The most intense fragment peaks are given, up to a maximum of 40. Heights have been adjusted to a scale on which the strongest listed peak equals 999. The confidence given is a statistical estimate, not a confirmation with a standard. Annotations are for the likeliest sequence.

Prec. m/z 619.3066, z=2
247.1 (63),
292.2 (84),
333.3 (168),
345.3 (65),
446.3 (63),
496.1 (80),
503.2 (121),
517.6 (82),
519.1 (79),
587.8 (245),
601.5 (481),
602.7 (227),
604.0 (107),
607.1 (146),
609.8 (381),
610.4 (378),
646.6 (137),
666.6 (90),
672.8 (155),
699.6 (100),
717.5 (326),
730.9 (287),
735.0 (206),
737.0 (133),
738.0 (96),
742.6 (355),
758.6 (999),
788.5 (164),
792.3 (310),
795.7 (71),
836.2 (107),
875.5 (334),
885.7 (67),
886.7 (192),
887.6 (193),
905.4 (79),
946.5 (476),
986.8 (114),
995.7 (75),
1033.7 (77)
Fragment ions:
| m/z | ion |
|---|---|
| 333.3 | y3 +DAK |
| 446.3 | y4 +I |
| 646.6 | y6 +EA |
| 717.5 | y7 +A |
| 788.5 | y8 +A |
| 875.5 | y9 +S |
| 946.5 | y10 +A |
| 1033.7 | y11 +S |
| 292.2 | b2 +[Carbamidomethyl]-FS |
| 792.3 | b8 |
| 905.4 | b9 +I |
| 699.6 | y7-H2O |
| 345.3 | b3-H2O |
| 503.2 | b5-H2O |
| 887.6 | b9-H2O |
| 517.6 | y11++ or y5 |
| 610.4 | p-H2O++ |
Ranked matches: {"[Carbamidomethyl]-FSASAAEAIDAK": 0.75}

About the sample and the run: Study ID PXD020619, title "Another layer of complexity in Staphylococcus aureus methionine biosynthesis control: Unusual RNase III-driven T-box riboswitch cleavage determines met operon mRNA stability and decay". Sample: Staphylococcus aureus subsp. aureus str. Newman. Experimental condition: strain: Newman; material: cells; medium: chemically defined medium without methionine; treatment: methionine addition after methionine deprivation; dose: 10 mM methionine. Protease used: trypsin. The fragment scans are low resolution (about ±0.5 m/z).